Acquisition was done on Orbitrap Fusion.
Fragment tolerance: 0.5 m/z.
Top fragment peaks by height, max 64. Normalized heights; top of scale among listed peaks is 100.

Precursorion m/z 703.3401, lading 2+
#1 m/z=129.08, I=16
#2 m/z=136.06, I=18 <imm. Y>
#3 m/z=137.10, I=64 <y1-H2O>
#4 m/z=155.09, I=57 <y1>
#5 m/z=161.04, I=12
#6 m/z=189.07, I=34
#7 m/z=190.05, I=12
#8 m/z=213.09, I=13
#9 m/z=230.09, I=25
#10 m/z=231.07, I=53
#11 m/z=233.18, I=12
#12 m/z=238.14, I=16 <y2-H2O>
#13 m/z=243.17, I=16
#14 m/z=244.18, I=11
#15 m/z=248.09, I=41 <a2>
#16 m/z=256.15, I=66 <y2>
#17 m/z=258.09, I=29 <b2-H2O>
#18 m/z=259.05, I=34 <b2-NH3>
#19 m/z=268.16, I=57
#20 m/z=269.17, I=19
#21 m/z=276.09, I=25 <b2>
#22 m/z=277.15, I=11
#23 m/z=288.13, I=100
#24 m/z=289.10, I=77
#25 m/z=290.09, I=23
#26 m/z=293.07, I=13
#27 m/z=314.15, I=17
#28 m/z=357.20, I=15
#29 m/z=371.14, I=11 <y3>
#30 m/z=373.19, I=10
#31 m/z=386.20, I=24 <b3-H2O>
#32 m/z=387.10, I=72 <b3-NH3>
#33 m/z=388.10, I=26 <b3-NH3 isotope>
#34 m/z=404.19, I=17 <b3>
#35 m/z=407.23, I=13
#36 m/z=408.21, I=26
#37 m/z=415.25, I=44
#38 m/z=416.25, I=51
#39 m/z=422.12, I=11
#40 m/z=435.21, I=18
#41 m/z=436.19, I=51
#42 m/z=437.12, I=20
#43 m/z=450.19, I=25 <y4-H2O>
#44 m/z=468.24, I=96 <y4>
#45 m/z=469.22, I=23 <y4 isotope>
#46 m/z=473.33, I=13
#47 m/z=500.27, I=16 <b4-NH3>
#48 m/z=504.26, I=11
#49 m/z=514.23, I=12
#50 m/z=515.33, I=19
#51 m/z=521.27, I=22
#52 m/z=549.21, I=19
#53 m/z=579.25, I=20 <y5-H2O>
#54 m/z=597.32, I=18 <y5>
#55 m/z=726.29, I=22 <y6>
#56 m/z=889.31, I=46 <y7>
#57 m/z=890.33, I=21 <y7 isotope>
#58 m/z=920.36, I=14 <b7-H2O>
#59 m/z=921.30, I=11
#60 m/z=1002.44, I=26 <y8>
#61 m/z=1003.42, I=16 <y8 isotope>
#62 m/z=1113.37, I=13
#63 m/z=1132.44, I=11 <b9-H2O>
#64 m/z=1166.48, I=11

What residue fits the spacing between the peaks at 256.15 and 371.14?
Peak-to-peak difference 114.99; matches aspartate (D), residue mass 115.03.

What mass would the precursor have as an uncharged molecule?
1404.666 Da; that is (m/z − 1.00728) times 2.

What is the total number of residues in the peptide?
11 residues in total.

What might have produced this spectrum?
QFQLYEEPDTK[Label:13C(6)15N(2)]
Assignment confidence: confident

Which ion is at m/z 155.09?
That's y1 at m/z 155.09, in other words the last residue (K), charge 1+.

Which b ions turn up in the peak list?
b2 and b3.

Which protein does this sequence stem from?
A-kinase anchor protein 8 (AKAP8, O43823), residues 307 to 317.